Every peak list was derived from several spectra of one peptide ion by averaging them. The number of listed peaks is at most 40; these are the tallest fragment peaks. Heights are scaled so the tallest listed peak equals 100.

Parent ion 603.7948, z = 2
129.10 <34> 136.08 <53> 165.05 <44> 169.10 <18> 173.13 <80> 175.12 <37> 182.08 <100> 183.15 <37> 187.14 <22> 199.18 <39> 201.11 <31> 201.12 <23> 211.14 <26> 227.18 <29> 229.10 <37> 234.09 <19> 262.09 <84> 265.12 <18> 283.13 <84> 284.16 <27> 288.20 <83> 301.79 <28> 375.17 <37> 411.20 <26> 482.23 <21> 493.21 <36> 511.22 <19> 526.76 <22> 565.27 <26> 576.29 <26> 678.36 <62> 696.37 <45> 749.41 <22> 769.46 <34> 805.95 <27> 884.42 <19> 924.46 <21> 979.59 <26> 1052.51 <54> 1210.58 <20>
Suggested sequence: LPAGGQATPMTY
Confidence: high
Alternative assignments: none found
PTMs: none
Elemental formula: C53H83N13O17S
Theoretical neutral mass: 1205.5751 Da
Intensity explained: 37%
Bond coverage: 4 of 11
Protein match: Quinoprotein glucose dehydrogenase (gcd, P15877)
Organism: Escherichia coli
Order not shown by the fragments: L1-P2, A3-T8, P9-M10
Peak identities:
136.08: imm(Y)
182.08: y1
183.15: a2
211.14: b2
265.12: y2-H2O
283.13: y2
411.20: internal PAGGQ
482.23: internal PAGGQA
493.21: y4-H2O
511.22: y4
678.36: b8-H2O
696.37: b8
924.46: b10

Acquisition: Taxon: Escherichia coli. Tandem mass spectra were obtained by HCD.